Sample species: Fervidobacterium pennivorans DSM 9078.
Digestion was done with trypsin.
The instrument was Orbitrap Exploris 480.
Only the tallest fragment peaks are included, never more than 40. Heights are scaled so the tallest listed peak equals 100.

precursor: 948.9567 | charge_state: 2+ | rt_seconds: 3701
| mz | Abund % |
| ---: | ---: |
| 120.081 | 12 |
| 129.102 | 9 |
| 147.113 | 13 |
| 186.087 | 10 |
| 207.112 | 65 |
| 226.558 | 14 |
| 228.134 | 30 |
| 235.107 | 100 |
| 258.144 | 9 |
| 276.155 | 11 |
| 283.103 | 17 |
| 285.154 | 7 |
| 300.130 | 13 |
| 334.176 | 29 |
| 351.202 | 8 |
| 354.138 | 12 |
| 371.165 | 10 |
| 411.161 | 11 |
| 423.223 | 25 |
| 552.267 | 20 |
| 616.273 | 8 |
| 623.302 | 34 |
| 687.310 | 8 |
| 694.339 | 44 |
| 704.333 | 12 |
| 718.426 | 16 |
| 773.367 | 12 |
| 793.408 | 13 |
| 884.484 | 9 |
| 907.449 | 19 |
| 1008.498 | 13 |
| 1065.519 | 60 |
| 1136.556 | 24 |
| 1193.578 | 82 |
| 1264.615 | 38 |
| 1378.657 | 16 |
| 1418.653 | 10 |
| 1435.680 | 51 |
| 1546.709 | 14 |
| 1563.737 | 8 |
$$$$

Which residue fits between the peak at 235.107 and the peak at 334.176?
Gap 99.069: valine (V), residue mass 99.068.

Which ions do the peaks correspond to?
120.081: immonium F, 129.102: y1-H2O, 147.113: y1, 186.087: internal QG, 207.112: a2, 228.134: internal VQ, 235.107: b2, 258.144: y2-H2O, 276.155: y2, 285.154: internal VQG, 300.130: internal QGN, 334.176: b3, 371.165: internal QGNA, 423.223: y3, 552.267: y4, 616.273: b6-NH3, 623.302: y5, 687.310: b7-NH3, 694.339: y6, 704.333: b7, 773.367: y16-H2O++, 793.408: y7, 907.449: y8, 1008.498: y9, 1065.519: y10, 1136.556: y11, 1193.578: y12, 1264.615: y13, 1378.657: y14, 1418.653: y15-NH3, 1435.680: y15, 1546.709: y16-NH3, 1563.737: y16

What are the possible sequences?
SFVQGNAGAGTNVAAEFEK
ID confidence: 99%

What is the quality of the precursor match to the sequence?
The mass error is -1.3 ppm, as the calculated m/z is 948.9580.